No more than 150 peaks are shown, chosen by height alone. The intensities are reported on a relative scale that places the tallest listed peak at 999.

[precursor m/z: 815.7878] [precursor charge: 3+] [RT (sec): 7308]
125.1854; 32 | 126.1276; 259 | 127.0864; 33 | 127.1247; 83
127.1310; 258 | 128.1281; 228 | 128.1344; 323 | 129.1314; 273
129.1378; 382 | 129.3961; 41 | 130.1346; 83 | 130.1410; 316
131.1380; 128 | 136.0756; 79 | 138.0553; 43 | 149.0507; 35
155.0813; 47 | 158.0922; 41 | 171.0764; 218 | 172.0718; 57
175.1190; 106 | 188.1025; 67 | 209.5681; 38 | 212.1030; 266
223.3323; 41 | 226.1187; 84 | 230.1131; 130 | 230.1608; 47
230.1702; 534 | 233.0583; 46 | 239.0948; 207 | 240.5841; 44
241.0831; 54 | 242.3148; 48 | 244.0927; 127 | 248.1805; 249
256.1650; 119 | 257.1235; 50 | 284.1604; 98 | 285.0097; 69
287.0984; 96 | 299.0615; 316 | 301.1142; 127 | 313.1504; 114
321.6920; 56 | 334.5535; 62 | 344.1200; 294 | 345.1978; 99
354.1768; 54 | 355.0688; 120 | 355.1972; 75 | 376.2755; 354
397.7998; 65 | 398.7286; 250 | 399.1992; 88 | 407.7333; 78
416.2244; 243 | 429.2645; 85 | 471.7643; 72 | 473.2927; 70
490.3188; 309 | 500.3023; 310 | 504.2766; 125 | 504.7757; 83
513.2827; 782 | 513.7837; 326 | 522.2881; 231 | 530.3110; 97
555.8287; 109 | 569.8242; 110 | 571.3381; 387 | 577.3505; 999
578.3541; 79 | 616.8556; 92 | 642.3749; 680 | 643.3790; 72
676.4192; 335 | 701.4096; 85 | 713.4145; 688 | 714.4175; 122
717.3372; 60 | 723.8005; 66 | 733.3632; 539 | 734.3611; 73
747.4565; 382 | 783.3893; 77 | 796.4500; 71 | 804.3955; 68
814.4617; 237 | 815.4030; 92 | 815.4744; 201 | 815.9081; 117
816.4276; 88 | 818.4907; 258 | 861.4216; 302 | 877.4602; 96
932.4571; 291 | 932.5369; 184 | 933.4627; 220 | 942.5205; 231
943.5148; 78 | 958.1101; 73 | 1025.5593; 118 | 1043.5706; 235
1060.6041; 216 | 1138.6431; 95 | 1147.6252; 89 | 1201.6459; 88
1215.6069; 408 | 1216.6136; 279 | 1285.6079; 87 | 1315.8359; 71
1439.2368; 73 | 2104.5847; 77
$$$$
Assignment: [TMT6plex]-QAAAAATQTIAASQNAAVSNK[TMT6plex]
How sure: confident, 99%
Mods: a TMT 6/10/11-plex tag on the N-terminus and a TMT 6/10/11-plex tag on K21
Formula: C97[13C]8H179N29[15N]2O35
Monoisotopic mass: 2444.3389 Da
Cleavages seen: 16 of 20
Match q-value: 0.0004
From protein: Talin-2 (TLN2, Q9Y4G6)
Protein positions: 926-946
Species: Homo sapiens
Residues the ladder does not order: Q1-A2, T7-Q8, I10-A12
Fragment annotation: 577.3505 [y3] | 713.4145 [b6] | 642.3749 [b5] | 230.1702 [whole tag] | 571.3381 [b4] | 747.4565 [y5] | 129.1378 [reporter] | 376.2755 [y1] | 676.4192 [y4] | 128.1344 [reporter] | 130.1410 [reporter] | 500.3023 [b3] | 490.3188 [y2] | 129.1314 [reporter] | 212.1030 [internal TQ-H2O] | 126.1276 [reporter] | 127.1310 [reporter] | 818.4907 [y6] | 1043.5706 [b9] | 522.2881 [y8-NH3++] | 942.5205 [b8] | 128.1281 [reporter] | 1060.6041 [y8] | 932.5369 [y7] | 230.1131 [internal TQ] | 131.1380 [reporter] | 714.4175 [b6 isotope] | 256.1650 [internal IAA] | 1025.5593 [b9-H2O] | 1138.6431 [b10-H2O] | 1147.6252 [y9] | 1201.6459 [y10-NH3] | 429.2645 [b2] | 130.1346 [reporter] | 127.1247 [reporter] | 578.3541 [y3 isotope] | 643.3790 [b5 isotope] | 796.4500 [b7-H2O] | 473.2927 [y2-NH3] | 257.1235 [internal NAA]

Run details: The biological material was derived from Homo sapiens. Cryo-pulverized tissue lysed in 8 M urea, reduced, alkylated, LysC/trypsin digested, TMT 10-plex labelled, high-pH reversed-phase fractionated (24 fractions), nanoLC C18 50 cm, 180 min gradient, Q Exactive DDA HCD. Sample details: material: lung tissue; clinical group: never-smoker lung adenocarcinoma without EGFR or ALK alteration; extract: tryptic peptides, high-pH reversed-phase fraction, global proteome; fraction: 3. The digest was prepared with trypsin. The measurements used Q Exactive as the mass spectrometer and HCD for fragmentation.